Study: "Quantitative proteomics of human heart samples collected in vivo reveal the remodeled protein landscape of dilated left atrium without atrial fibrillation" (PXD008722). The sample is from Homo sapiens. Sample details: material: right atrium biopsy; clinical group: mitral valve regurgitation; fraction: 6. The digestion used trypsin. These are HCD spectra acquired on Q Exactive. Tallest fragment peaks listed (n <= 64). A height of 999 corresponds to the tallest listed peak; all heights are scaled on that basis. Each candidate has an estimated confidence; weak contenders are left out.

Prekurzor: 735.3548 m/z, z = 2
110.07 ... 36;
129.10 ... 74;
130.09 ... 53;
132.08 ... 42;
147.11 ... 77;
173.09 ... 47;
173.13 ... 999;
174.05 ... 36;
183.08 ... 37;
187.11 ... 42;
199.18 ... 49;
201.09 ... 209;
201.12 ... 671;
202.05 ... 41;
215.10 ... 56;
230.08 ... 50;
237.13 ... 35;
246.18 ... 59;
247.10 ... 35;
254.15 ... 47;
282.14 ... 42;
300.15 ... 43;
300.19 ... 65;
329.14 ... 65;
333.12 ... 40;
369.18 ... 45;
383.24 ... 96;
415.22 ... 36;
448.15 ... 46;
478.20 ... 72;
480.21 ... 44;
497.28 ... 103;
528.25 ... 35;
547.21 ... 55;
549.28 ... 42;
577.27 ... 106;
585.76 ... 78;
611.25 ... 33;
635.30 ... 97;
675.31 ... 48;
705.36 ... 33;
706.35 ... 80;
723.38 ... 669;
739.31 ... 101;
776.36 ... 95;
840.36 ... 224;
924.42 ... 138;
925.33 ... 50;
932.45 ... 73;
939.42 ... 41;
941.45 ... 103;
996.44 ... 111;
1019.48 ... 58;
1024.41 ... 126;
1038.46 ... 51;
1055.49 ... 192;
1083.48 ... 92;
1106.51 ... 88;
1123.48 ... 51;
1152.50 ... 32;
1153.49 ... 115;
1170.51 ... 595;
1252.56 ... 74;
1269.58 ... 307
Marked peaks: 147.11 -> y1 +K | 246.18 -> y2 +V | 383.24 -> y3 +H | 497.28 -> y4 +N | 723.38 -> y6 +PE | 941.45 -> y7 +W(diox) | 1055.49 -> y8 +N | 528.25 -> y8^2 | 1170.51 -> y9 +D | 585.76 -> y9^2 | 1269.58 -> y10 +V | 635.30 -> y10^2 | 201.12 -> b2 +SI | 300.19 -> b3 +V | 415.22 -> b4 +D | 129.10 -> y1-H2O | 130.09 -> y1-NH3 | 705.36 -> y6-H2O | 706.35 -> y6-NH3 | 924.42 -> y7-NH3 | 1038.46 -> y8-NH3 | 1152.50 -> y9-H2O | 1153.49 -> y9-NH3 | 1252.56 -> y10-NH3 | 173.13 -> a2 | 187.11 -> internal VD-CO | 215.10 -> internal VD | 230.08 -> internal DN | 237.13 -> internal HV | 329.14 -> internal VDN | 333.12 -> internal NW(diox) | 448.15 -> internal DNW(diox) | 478.20 -> internal PENH | 547.21 -> internal VDNW(diox) | 577.27 -> internal PENHV | 110.07 -> imm. H
Ranked matches:
- SIVDNW(diox)PENHVK (confidence 90%)
Mods: dioxidation on W6; Chemical formula: C64H96N18O22; Monoisotopic mass: 1468.6947 Da; Mass error: +0.3 ppm; Explained intensity: 74%; Bond coverage: 9 of 11; Source protein: NAD-dependent malic enzyme, mitochondrial (ME2, P23368); Residues: 145-156; Organism: Homo sapiens